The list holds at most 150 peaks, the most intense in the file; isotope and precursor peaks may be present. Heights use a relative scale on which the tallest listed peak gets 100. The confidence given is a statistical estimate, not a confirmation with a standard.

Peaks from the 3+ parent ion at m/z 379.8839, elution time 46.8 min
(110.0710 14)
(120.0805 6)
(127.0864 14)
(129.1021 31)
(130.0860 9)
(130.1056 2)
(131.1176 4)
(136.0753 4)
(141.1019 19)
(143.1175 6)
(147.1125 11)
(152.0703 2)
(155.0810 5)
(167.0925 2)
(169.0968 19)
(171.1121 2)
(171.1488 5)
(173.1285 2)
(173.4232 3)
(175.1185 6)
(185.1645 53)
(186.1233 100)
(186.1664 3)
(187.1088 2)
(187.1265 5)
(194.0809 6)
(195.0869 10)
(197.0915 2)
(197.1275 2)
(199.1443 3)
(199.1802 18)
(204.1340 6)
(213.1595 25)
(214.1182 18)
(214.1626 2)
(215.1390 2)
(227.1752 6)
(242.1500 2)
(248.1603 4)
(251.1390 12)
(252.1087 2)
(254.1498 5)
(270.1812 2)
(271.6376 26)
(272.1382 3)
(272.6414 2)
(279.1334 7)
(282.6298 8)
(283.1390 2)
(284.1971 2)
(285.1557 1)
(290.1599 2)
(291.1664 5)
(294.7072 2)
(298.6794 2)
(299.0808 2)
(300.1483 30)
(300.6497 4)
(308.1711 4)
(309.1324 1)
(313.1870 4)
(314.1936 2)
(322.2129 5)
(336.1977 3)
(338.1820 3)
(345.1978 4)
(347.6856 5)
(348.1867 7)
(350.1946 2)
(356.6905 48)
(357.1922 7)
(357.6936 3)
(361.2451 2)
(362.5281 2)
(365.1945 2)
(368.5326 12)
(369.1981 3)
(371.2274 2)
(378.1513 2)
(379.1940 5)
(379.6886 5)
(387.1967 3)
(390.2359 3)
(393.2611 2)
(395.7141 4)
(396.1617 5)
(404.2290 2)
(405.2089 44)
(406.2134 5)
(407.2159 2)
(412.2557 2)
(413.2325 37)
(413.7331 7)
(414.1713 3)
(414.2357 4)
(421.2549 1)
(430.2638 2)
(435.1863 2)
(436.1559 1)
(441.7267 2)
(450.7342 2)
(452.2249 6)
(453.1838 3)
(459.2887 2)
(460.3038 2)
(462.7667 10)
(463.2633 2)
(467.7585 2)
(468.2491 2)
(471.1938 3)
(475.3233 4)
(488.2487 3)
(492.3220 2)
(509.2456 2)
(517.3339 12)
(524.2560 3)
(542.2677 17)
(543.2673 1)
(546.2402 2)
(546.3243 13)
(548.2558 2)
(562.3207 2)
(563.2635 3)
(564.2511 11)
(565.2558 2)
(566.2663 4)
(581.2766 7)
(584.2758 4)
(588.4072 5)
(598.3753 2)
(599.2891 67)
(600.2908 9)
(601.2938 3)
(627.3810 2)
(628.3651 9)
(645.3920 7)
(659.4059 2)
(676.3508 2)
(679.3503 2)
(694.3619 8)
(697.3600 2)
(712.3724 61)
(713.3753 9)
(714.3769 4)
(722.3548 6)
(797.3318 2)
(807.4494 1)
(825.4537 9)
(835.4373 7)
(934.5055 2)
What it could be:
#1 NVVLLGHGGSGK (confidence 99%)
Modifications: none
Elemental formula: C49H84N16O15
Theoretical neutral mass: 1136.6302 Da
Precursor mass error: -0.3 ppm
Intensity explained: 63%
Bonds covered: 10 of 11
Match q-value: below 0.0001
Protein match: Putative translation elongation factor G (CLOSTASPAR_05682, C0D8T3)
Observed mass: 1136.630 Da
Identified fragments:
186.1233  a2
599.2891  y7
712.3724  y8
356.6905  y8(2+)
405.2089  y5
413.2325  y9(2+)
129.1021  y1-H2O
300.1483  y7(2+)
271.6376  y6(2+)
199.1802  int. LL-CO
214.1182  b2
542.2677  y6
110.0710  imm H
147.1125  y1
462.7667  y10(2+)
195.0869  int. GH
825.4537  y9
600.2908  y7 iso1
713.3753  y8 iso1
130.0860  y1-NH3
694.3619  y8-H2O
357.1922  y8(2+) iso1
348.1867  y4
413.7331  y9(2+) iso1
581.2766  y7-H2O
143.1175  int. LG-CO
227.1752  int. LL
204.1340  y2
187.1265  a2 iso1
291.1664  y3
171.1488  int. VV-CO
406.2134  y5 iso1
347.6856  y8-H2O(2+)
308.1711  int. LGH
300.6497  y7(2+) iso1
313.1870  b3
414.2357  y9(2+) iso2
714.3769  y8 iso2
199.1443  int. VV
601.2938  y7 iso2
357.6936  y8(2+) iso2
387.1967  y5-H2O
272.1382  y6(2+) iso1
524.2560  y6-H2O
404.2290  y9-H2O(2+)
167.0925  int. GH-CO
467.7585  b10(2+)
171.1121  int. LG
365.1945  int. LGHG
197.0915  b2-NH3
252.1087  int. GHG
284.1971  int. LLG
187.1088  y2-NH3
934.5055  b10
314.1936  b3 iso1
407.2159  y5 iso2
130.1056  y1-H2O iso1
272.6414  y6(2+) iso2
309.1324  int. GHGG
807.4494  y9-H2O
543.2673  y6 iso1
421.2549  int. LLGH
Likely also present: VIGVVSGK/2 at m/z 379.74, with b2 213.1595, b3 270.1812, y4 390.2359, y6 546.3243, y7 659.4059

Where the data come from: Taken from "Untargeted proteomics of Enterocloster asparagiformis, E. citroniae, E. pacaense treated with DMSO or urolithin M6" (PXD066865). Anaerobic cultures treated 4 h with 50 µM urolithin M6 or DMSO; cells pelleted, PBS-washed, sonicated in Tris/NaCl lysis buffer with protease inhibitors; soluble proteins analysed by untargeted LC-MS/MS on an Orbitrap Fusion. The digesting enzyme was trypsin. The data come from Orbitrap Fusion.